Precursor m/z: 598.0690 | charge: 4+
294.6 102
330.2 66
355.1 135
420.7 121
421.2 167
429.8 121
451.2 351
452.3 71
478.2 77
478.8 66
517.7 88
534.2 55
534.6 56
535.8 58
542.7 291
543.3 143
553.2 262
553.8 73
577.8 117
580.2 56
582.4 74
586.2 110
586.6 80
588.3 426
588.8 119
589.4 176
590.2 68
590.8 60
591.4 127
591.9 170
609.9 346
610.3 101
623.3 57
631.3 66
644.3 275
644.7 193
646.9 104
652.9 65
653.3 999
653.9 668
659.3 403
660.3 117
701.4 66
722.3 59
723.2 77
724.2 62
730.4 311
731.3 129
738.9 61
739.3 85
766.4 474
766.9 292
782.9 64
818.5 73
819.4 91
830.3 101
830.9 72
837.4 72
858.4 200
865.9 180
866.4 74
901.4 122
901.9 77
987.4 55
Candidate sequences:
* (+304.21)-RFPEAEALSPEQAAHYLR - 0.99
Formula: C101[13C]7H166N28[15N]2O31; Error: -1.8 ppm; Share of listed intensity explained: 55%; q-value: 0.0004; Residues whose order the peaks leave open: R1-E6, Y16-L17
Peak identities: b9++ (653.3) | b11++ (766.4) | y4 (588.3) | y5 (659.3) | y3 (451.2) | b8++ (609.9) | y6 (730.4) | y9++ (542.7) | b7++ (553.2) | y7 (858.4) | b13++ (865.9) | y6 isotope (731.3) | b2-NH3 (591.4) | b14++ (901.4) | y7++ (429.8) | y5 isotope (660.3) | y10++ (586.2) | y4++ (294.6) | b12++ (830.3) | b6++ (517.7) | b17+++ (739.3) | y3 isotope (452.3) | y5++ (330.2) | y8 (987.4)

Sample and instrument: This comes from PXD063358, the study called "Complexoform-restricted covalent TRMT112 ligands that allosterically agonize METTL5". The sample originates from Homo sapiens. Chemical proteomic (activity-based protein profiling) study of bicyclopyrrolidine acrylamide stereoprobes to find proteins they engage stereoselectively in human cancer cells, leading to a TRMT112 ligand that acts only in the METTL5 complex. These runs are fractions of one TMT multiplex from protein-directed ABPP in Ramos cells pretreated with non-alkyne competitors or DMSO and then with stereomatched alkyne probes. Protein digestion was performed with trypsin. Fragmentation | CID. Fragments were measured at unit resolution, so match them within 0.5 m/z.